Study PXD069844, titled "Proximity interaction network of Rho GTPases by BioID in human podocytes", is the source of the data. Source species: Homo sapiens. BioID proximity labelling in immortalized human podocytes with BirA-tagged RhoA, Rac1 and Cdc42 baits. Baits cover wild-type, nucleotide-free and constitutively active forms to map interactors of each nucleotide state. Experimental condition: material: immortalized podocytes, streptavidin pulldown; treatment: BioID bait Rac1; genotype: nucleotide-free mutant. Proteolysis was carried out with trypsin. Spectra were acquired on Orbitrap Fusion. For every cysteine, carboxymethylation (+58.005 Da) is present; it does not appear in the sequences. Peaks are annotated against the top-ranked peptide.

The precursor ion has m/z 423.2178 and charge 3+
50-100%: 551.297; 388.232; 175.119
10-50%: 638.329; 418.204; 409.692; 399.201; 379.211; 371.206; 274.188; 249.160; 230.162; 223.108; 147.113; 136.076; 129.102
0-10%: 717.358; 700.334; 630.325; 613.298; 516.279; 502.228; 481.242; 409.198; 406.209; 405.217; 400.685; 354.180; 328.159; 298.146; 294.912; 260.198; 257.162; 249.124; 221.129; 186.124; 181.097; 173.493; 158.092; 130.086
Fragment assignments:
388.232,y3+
175.119,y1+
551.297,y4+
136.076,immonium Y
638.329,y5+
129.102,b2++
274.188,y2+
371.206,y3-NH3+
158.092,y1-NH3+
186.124,int KG
516.279,b5+
630.325,b6+
613.298,b6-NH3+
257.162,y2-NH3+
717.358,b7+
700.334,b7-NH3+
Match: KKGDSNSYNVR (confidence 99%)
Theoretical neutral mass: 1266.6317 Da
Explained intensity: 65%
Cleavages seen: 7 of 10
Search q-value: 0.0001
Protein match: Ephrin type-A receptor 2 (EPHA2, P29317)
Residues: 475-485
Residues the ladder does not order: G3-S5